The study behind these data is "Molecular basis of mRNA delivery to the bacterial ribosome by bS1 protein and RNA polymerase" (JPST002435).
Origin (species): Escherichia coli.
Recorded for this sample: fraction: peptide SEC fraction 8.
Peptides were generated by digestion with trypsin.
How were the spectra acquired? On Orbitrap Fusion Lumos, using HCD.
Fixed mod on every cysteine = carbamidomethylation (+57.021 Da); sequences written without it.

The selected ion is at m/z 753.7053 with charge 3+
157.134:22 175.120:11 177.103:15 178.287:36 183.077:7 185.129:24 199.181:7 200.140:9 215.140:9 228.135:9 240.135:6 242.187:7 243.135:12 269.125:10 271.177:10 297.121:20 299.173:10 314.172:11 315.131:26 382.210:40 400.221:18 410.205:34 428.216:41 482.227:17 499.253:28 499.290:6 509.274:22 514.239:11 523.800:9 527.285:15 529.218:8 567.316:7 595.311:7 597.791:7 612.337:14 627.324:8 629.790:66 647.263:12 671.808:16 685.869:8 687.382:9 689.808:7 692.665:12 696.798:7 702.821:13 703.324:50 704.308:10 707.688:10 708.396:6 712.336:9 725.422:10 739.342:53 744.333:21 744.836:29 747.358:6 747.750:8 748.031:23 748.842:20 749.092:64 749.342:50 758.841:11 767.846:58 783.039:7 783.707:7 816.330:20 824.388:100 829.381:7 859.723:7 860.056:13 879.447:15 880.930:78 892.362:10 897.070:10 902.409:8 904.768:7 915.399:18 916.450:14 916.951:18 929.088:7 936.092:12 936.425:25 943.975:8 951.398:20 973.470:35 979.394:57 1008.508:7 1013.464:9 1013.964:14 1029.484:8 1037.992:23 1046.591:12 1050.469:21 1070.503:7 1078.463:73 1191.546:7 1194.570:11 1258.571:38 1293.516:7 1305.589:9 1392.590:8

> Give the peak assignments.
175.120 = y1 +R; 514.239 = y4 +SHD; 627.324 = y5 +I; 1258.571 = y11; 629.790 = y11^2+; 703.324 = y12^2+ +F; 767.846 = y13^2+ +E; 824.388 = y14^2+ +L; 880.930 = y15^2+ +L; 916.450 = y16^2+ +A; 973.470 = y17^2+ +N; 1037.992 = y18^2+ +E; 185.129 = b2 +AL; 314.172 = b3 +E; 428.216 = b4 +N; 499.253 = b5 +A; 612.337 = b6 +L; 725.422 = b7 +L; 1194.570 = y11-64; 597.791 = y11-64^2+; 758.841 = y13-18^2+; 1029.484 = y18-17^2+; 410.205 = b4-18; 482.227 = b5-17; 595.311 = b6-17; 708.396 = b7-17; 157.134 = a2; 400.221 = a4; 748.031 = precursor-17^3+; 297.121 = internal-ENA-18; 299.173 = internal-NAL; 315.131 = internal-ENA; 916.951 = y16^2+ isotope

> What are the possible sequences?
ALENALLEFPGCAM(ox)VISHDR - very strong, 99%

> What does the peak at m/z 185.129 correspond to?
m/z: 185.129 | Ion: b2 | Description: the first 2 residues (AL), charge 1+

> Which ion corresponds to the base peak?
The peak at m/z 824.388 is the ion y14^2+, which here means the last 14 residues (LEFPGCAMVISHDR), charge 2+.